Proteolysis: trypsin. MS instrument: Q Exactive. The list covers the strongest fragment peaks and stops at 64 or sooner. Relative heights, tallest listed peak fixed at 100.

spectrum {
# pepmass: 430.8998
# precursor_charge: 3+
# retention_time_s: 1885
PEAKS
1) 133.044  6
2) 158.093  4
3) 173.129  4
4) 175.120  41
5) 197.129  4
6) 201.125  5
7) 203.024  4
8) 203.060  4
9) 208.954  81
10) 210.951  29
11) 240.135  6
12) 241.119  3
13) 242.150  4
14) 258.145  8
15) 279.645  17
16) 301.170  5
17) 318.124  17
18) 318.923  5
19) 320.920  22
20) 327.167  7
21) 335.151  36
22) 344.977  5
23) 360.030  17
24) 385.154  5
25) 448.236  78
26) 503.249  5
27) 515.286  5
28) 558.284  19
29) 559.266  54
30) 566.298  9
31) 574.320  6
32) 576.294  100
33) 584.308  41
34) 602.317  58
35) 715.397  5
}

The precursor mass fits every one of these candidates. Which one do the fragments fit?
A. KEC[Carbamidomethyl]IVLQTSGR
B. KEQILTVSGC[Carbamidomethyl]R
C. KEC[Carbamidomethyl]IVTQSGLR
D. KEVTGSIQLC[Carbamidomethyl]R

D, that is, KEVTGSIQLC[Carbamidomethyl]R. Count the b and y ions that match: 2 for A, 3 for B, 2 for C and 8 for D.

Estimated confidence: 99%
Annotation: 576.294 is y4; 448.236 is y3; 602.317 is b6; 559.266 is y4-NH3; 584.308 is b6-H2O; 175.120 is y1; 335.151 is y2; 558.284 is y4-H2O; 318.124 is y2-NH3; 258.145 is b2; 240.135 is b2-H2O; 133.044 is Imm-C(cam); 574.320 is a6; 515.286 is b5; 715.397 is b7; 201.125 is int(VT); 158.093 is y1-NH3; 173.129 is int(VT-CO); 242.150 is int(IQ); 241.119 is b2-NH3